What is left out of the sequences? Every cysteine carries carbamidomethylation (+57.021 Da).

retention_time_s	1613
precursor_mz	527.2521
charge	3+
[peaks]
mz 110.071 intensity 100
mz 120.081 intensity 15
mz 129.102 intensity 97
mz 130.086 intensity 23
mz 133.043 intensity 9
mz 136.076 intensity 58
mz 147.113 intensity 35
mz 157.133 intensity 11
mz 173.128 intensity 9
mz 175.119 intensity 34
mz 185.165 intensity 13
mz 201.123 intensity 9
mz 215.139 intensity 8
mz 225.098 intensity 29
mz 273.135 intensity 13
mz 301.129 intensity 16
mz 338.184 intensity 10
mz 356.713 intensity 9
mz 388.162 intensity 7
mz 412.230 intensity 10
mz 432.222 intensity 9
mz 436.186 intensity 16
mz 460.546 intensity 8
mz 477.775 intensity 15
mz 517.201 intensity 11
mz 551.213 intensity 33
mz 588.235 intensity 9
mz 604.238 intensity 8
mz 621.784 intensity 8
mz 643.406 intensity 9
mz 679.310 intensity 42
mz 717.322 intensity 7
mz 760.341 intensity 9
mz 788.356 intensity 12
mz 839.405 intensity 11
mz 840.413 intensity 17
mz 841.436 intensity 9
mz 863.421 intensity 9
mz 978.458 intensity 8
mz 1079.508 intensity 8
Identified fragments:
* 147.11 = y(1) +K
* 436.19 = y(3) +CE
* 551.21 = y(4) +D
* 679.31 = y(5) +K
* 863.42 = y(7) +AI
* 432.22 = y(7)++
* 978.46 = y(8) +D
* 1079.51 = y(9) +T
* 621.78 = y(10)++ +Y
* 460.55 = y(11)+++ +H
* 201.12 = b(2) +LS
* 338.18 = b(3) +H
* 717.32 = b(6) +YTD
* 788.36 = b(7) +A
* 129.10 = y(1)-H2O
* 130.09 = y(1)-NH3
* 173.13 = a(2)
* 225.10 = int SH
* 273.14 = int HY-CO
* 301.13 = int HY
* 388.16 = int SHY
* 517.20 = int HYTD
* 110.07 = H immonium
* 133.04 = C(cam) immonium
* 136.08 = Y immonium
Peptide candidates: {"LSHYTDAIKDCEK": "near certain, 99%"}
Modified residues: only the fixed ones
Elemental formula: C67H106N18O24S
Theoretical neutral mass: 1578.7348 Da
Precursor error: -0.2 ppm
Explained intensity: 76%
Bond coverage: 10 of 12
Source protein: Small glutamine-rich tetratricopeptide repeat-containing protein beta (SGTB, G1SX57)
Organism: Oryctolagus cuniculus
Residues whose order the peaks leave open: L1-S2, C11-E12

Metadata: Organism: Oryctolagus cuniculus. The enzyme used for digestion was trypsin. Measurements were performed with Orbitrap Exploris 240 as the instrument.